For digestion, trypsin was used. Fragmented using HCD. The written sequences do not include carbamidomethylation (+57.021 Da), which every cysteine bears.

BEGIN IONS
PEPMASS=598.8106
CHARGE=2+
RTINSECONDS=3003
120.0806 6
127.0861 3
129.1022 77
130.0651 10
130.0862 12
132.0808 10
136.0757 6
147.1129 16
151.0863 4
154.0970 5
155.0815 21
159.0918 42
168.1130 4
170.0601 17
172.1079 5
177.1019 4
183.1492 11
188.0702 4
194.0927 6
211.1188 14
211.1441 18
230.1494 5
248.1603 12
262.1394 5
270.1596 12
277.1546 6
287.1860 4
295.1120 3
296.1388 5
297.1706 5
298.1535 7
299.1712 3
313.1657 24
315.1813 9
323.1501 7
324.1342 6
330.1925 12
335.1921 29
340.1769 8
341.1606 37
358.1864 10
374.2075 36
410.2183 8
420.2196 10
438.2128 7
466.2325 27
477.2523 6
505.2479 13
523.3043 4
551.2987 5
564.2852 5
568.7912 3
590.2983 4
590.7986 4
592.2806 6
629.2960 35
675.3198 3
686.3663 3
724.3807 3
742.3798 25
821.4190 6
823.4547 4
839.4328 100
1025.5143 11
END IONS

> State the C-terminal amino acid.
K, lysine.

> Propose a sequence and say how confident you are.
  [+43.0058]-KWPLYMSTK - 0.99

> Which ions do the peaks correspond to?
y1 = 147.1129, y2 = 248.1603, y3 = 335.1921, y4 = 466.2325, y5 = 629.2960, y6 = 742.3798, y7 = 839.4328, y7^2 = 420.2196, y8 = 1025.5143, b1 = 172.1079, b2 = 358.1864, y1-H2O = 129.1022, y1-NH3 = 130.0862, y2-H2O = 230.1494, y7-H2O = 821.4190, b2-H2O = 340.1769, b2-NH3 = 341.1606, b3-NH3 = 438.2128, b4-NH3 = 551.2987, a2 = 330.1925, precursor-NH3^2 = 590.2983, internal PL-CO = 183.1492, internal PL = 211.1441, internal LY = 277.1546, internal YM = 295.1120, internal PLY = 374.2075, internal PLYM = 505.2479, internal PLYMS = 592.2806, immonium Y = 136.0757, immonium W = 159.0918, precursor-NH3^2 iso1 = 590.7986

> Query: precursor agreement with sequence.
Error +0.6 ppm vs. calculated m/z 598.8103.

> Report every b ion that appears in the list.
b1 and b2.